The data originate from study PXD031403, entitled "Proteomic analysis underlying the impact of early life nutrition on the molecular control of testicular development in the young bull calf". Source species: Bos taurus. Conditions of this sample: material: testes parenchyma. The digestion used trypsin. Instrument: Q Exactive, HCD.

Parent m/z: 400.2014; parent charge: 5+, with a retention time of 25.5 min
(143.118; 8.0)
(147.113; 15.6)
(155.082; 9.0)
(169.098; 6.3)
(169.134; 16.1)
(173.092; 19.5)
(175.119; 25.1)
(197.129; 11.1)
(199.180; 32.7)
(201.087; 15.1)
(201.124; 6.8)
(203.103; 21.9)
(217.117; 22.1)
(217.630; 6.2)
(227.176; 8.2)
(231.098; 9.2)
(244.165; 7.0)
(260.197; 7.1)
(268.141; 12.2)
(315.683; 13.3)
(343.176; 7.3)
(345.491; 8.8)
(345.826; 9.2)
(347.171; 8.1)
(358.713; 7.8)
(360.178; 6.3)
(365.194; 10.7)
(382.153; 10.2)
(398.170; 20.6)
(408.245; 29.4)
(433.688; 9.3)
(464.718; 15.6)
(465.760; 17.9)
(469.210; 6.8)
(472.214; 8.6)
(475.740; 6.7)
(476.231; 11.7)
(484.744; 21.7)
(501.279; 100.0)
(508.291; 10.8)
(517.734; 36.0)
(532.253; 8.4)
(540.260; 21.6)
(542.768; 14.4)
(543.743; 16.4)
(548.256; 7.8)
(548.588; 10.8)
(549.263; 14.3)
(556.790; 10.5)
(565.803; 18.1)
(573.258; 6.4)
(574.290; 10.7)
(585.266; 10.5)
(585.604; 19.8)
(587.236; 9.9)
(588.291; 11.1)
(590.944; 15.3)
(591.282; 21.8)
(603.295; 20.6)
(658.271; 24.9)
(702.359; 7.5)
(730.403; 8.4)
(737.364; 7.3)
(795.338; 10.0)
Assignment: LLQRPPEEPAAHADC[Carbamidomethyl]HR - 0.99
Modified residues: carbamidomethylation on C15; Formula: C84H133N29O26S; Calculated monoisotopic mass: 1995.9697 Da; Error: +0.4 ppm; Cleavages seen: 10 of 16; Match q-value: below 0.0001; Species: Bos taurus
Annotation:
175.12: y1
199.18: a2
227.18: b2
345.49: y9+++
345.83: y9+++ isotope
398.17: y6++
433.69: y7++
469.21: y8++
472.21: y3
517.73: y9++
548.26: y14+++
548.59: y14+++ isotope
587.24: y4
590.94: y15+++
591.28: y15+++ isotope
658.27: y5
795.34: y6